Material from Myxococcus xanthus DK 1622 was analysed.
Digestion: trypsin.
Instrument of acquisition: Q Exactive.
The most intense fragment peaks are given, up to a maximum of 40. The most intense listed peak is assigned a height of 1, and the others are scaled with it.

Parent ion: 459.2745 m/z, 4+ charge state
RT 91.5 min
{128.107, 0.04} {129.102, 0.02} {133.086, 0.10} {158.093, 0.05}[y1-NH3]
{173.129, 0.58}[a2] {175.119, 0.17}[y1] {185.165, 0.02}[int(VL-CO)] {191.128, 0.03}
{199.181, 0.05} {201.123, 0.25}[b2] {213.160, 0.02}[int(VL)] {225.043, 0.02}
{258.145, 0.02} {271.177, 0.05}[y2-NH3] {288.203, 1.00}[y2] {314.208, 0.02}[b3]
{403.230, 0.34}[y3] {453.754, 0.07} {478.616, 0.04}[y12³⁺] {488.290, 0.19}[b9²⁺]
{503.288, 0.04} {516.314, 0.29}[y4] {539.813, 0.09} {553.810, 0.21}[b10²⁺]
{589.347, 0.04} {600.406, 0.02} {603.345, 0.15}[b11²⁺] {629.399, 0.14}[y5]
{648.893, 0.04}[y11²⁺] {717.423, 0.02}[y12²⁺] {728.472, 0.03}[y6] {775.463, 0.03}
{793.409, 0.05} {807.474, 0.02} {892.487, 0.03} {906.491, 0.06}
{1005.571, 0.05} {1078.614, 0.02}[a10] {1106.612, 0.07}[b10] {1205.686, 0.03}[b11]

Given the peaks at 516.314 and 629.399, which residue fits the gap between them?
The gap is 113.085, which matches leucine or isoleucine (L/I), residue mass 113.084.

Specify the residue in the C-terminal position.
Arginine, R.

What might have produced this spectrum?
SILSHIRPAMVLLDLR
Estimated probability: 99%

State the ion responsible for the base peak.
m/z 288.203 corresponds to y2, i.e. the last 2 residues (LR), charge 1+.

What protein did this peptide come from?
histidine kinase (MXAN_3290, Q1D784), residues 439 to 454.

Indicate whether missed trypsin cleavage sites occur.
Zero missed sites.

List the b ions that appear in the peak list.
b2, b3, b9, b10 and b11.